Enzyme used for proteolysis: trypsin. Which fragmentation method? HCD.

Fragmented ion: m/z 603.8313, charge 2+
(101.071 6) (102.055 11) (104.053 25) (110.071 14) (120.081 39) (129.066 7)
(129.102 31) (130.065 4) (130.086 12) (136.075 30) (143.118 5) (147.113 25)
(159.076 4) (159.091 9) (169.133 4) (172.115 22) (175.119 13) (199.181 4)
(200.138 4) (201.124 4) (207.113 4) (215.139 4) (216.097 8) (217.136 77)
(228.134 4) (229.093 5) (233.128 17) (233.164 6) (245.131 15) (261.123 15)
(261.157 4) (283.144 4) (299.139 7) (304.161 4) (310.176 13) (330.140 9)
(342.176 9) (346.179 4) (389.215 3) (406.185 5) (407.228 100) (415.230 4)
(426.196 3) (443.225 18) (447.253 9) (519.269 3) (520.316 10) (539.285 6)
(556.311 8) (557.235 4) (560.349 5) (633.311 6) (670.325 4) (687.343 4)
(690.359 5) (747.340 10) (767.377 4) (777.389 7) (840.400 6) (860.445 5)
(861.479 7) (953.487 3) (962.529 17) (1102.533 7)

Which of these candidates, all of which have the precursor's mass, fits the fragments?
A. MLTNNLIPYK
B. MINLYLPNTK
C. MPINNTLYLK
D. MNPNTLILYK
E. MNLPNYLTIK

Option A: MLTNNLIPYK. Counting the matched b and y ions gives 9 for A, 3 for B, 1 for C, 2 for D and 1 for E.

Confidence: 0.99
Fragment assignments: 104.05 = M immonium; 129.10 = y1-H2O+; 130.09 = y1-NH3+; 136.08 = Y immonium; 147.11 = y1+; 200.14 = internal-NL-CO; 215.14 = internal-LT; 216.10 = internal-TN; 217.14 = a2+; 228.13 = internal-NL; 229.09 = internal-NN; 233.13 = internal-PY-CO; 245.13 = b2+; 261.12 = internal-PY; 310.18 = y2+; 330.14 = internal-TNN; 342.18 = internal-NNL; 346.18 = b3+; 389.22 = y3-H2O+; 407.23 = y3+; 443.23 = internal-LTNN; 520.32 = y4+; 557.24 = b5-NH3+; 670.33 = b6-NH3+; 687.34 = b6+; 861.48 = y7+; 962.53 = y8+